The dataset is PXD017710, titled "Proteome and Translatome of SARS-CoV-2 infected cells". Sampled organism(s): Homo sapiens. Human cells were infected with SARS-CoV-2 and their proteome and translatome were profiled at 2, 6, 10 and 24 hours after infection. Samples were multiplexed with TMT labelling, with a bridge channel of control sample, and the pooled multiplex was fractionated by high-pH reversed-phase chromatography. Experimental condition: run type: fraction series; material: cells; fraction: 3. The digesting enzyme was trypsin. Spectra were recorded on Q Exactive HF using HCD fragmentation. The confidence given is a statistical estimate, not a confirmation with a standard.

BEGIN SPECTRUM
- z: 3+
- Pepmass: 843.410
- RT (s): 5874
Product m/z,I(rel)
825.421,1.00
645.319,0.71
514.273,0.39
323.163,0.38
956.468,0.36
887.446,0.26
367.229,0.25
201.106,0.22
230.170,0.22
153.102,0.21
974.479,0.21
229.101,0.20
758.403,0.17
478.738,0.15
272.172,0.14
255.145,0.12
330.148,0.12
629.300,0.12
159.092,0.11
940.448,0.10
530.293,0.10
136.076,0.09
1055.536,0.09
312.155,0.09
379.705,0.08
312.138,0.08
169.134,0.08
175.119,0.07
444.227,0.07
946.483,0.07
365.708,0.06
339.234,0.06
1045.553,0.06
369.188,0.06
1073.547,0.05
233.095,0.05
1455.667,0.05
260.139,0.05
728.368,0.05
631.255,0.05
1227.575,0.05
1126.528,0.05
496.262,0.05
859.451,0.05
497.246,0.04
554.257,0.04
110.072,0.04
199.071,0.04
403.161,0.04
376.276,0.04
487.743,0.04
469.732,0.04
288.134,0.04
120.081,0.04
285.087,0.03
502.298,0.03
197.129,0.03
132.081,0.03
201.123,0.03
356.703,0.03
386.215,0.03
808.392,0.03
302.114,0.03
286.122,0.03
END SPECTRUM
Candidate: [TMT6plex]-HYDLESVPMTWDPVDQNPR
Confidence in the match: 0.99
PTMs: a TMT 6/10/11-plex tag on the N-terminus
Chemical formula: C109[13C]4H167N28[15N]O35S
Monoisotopic mass: 2527.2005 Da
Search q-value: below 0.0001
Source protein: Helicase MOV-10 (MOV10, Q9HCE1)
Position in protein: 357-375
Taxon: Homo sapiens
Precursor neutral mass: 2527.208 Da
Stretches of unproven order: P8-M9
Ion assignments:
110.072 → immonium H
136.076 → immonium Y
159.092 → immonium W
169.134 → VP-CO internal
175.119 → y1
197.129 → VP internal
201.106 → PM-CO internal
229.101 → PM internal
230.170 → whole tag
233.095 → MT internal
255.145 → y2-NH3
260.139 → TW-CO internal
272.172 → y2
288.134 → TW internal
302.114 → WD internal
312.138 → PMT-H2O internal
312.155 → DPV internal
323.163 → b3^2
330.148 → PMT internal
339.234 → a1
367.229 → b1
369.188 → y3-NH3
379.705 → b4^2
386.215 → y3
403.161 → TWD internal
444.227 → b5^2
478.738 → b6-H2O^2
487.743 → b6^2
496.262 → y4-H2O
497.246 → y4-NH3
502.298 → a2
514.273 → y4
530.293 → b2
554.257 → PVDQN internal
629.300 → y5
631.255 → PMTWD internal
645.319 → b3
728.368 → y6
758.403 → b4
808.392 → y7-NH3
825.421 → y7
859.451 → a5
887.446 → b5
940.448 → y8
946.483 → a6
956.468 → b6-H2O
974.479 → b6
1045.553 → a7
1055.536 → b7-H2O
1073.547 → b7
1126.528 → y9
1227.575 → y10
1455.667 → y12